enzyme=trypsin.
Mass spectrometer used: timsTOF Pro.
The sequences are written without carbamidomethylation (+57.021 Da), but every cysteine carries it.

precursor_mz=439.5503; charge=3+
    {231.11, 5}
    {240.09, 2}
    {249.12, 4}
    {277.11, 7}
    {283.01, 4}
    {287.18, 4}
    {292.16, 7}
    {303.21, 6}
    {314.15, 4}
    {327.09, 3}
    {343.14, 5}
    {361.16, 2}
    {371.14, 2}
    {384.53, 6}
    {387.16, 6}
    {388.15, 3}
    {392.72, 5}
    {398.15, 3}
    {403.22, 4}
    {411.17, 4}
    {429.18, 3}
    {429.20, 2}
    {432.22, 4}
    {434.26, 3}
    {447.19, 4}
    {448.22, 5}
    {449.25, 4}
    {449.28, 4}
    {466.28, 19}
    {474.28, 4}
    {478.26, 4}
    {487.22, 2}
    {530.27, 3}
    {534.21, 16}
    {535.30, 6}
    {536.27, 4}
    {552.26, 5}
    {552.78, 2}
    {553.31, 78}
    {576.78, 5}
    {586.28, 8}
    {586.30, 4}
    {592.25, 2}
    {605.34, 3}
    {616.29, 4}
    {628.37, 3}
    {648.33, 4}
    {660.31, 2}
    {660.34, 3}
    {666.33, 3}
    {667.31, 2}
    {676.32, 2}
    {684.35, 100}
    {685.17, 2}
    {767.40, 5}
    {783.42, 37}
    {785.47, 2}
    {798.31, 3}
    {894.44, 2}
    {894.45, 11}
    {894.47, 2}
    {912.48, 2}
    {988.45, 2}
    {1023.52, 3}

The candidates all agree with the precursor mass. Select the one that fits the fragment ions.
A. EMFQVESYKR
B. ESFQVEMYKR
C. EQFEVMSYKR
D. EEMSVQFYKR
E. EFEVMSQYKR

Pick C, EQFEVMSYKR.

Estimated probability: 0.99
Interpreted peaks:
  240.09 b(2)-H2O
  303.21 y(2)
  387.16 b(3)-H2O
  388.15 b(3)-NH3
  447.19 int. EVMS
  448.22 y(7)-NH3++
  449.25 y(3)-NH3
  466.28 y(3)
  530.27 y(8)++
  534.21 b(4)
  535.30 y(4)-H2O
  553.31 y(4)
  667.31 y(5)-NH3
  684.35 y(5)
  783.42 y(6)
  894.45 y(7)-H2O